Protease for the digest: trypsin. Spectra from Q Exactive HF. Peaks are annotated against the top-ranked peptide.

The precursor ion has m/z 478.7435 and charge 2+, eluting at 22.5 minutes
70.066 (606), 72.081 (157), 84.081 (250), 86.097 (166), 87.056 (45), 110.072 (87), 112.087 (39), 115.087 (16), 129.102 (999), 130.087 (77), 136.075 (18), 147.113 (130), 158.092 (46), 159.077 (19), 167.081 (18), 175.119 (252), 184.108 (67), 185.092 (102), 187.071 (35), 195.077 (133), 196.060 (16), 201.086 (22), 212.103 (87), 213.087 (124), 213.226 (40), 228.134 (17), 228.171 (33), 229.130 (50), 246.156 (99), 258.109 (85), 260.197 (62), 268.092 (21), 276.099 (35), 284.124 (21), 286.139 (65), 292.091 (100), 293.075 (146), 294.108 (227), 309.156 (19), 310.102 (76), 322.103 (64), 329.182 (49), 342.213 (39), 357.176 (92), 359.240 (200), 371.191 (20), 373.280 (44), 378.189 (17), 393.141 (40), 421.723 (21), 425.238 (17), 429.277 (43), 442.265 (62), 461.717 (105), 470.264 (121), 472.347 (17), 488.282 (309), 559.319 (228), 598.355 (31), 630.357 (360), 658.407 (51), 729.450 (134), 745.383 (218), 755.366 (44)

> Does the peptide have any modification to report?
No.

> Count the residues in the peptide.
Residues: 9.

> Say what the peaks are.
- 70.066: immonium P
- 630.357: y6
- 488.282: y4
- 175.119: y1
- 559.319: y5
- 745.383: y7
- 359.240: y3
- 86.097: immonium L/I
- 195.077: b2-NH3
- 213.087: internal PD
- 185.092: internal PD-CO
- 246.156: y2
- 212.103: b2
- 258.109: internal DAA
- 310.102: b3-NH3
- 184.108: a2
- 229.130: y2-NH3
- 158.092: y1-NH3
- 87.056: a1
- 342.213: y3-NH3
- 112.087: immonium R-NH3
- 187.071: internal DA
- 201.086: internal AE
- 421.723: y8(2+)
- 284.124: internal PDA
- 159.077: internal DA-CO

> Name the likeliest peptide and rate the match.
NPDAAELAR
Probability correct: 99%

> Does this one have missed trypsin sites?
Missed sites: 0.

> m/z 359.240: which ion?
What appears at m/z 359.240 is y3, namely the last 3 residues (LAR), charge 1+.

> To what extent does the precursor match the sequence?
We calculate m/z 478.7434, so the error is +0.1 ppm.

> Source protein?
Argininosuccinate lyase (argH, A0A1I7MTI2, Hyphomicrobium facile), residues 290 to 298 (other genes whose proteins hold it: 1).